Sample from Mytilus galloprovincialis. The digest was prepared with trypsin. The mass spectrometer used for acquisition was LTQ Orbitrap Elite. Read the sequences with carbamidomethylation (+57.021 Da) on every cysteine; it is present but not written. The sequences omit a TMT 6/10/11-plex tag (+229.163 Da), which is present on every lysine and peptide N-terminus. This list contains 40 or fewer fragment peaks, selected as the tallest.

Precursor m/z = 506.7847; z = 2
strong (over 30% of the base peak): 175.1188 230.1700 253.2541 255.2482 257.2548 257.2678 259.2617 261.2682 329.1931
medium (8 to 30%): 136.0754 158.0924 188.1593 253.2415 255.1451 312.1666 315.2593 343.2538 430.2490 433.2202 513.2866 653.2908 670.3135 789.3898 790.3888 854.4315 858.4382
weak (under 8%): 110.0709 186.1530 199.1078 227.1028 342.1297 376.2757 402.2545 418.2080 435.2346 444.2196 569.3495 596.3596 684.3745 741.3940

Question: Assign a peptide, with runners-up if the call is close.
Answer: IPEDGPR
Chance of being right: 0.98
Lower-ranked matches: n/a

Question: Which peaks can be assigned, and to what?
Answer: 175.12 y1, 329.19 y3, 444.22 y4, 670.31 y6, 343.25 b1, 569.35 b3, 684.37 b4, 741.39 b5, 158.09 y1-NH3, 255.15 y2-NH3, 312.17 y3-NH3, 653.29 y6-NH3, 315.26 a1, 342.13 int(PED), 230.17 tag ion

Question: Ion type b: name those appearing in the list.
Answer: b1, b3, b4 and b5.